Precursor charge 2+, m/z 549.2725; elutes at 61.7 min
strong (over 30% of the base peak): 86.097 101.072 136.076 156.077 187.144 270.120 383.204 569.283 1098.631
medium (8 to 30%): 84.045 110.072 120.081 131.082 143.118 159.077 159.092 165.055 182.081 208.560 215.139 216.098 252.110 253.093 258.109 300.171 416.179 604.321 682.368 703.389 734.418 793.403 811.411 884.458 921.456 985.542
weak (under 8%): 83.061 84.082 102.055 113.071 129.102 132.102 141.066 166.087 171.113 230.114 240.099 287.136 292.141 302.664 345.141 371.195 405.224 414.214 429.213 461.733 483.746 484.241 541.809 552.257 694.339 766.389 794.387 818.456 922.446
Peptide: ASQELWLNH
Match confidence: 0.99
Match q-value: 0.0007
Protein match: Zinc finger protein 574 (ZNF574, Q6ZN55)
Position in protein: 136-144
Precursor neutral mass: 1096.530 Da
Order not shown by the fragments: A1-S2
Ions assigned:
imm. Q 101.072
y4 569.283
imm. L/I 86.097
y2 270.120
y3 383.204
y1 156.077
imm. H 110.072
y5 682.368
y7-H2O 921.456
y6 811.411
imm. W 159.092
imm. E-H2O 84.045
a2 131.082
b2 159.077
internal SQ 216.098
y2-NH3 253.093
internal QE 258.109
b4 416.179
y6-H2O 793.403
internal LW 300.171
y2-H2O 252.110
internal SQE 345.141
b2-H2O 141.066
internal QE-H2O 240.099
internal WLN 414.214
y4-NH3 552.257
y7-NH3 922.446
internal QE-CO 230.114
b3 287.136
y6-NH3 794.387
internal QEL 371.195
imm. E 102.055
internal ELW 429.213

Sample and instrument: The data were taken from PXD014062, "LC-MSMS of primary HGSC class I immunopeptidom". Species sampled: Homo sapiens. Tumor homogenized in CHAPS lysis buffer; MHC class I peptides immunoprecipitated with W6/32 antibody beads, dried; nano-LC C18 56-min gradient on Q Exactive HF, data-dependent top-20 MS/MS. Sample details: material: ovarian tumor tissue; clinical group: high-grade serous ovarian carcinoma; extract: MHC class I immunoprecipitated peptides (W6/32). The peptides went into the measurement without being digested by a protease. Instrument = Q Exactive HF.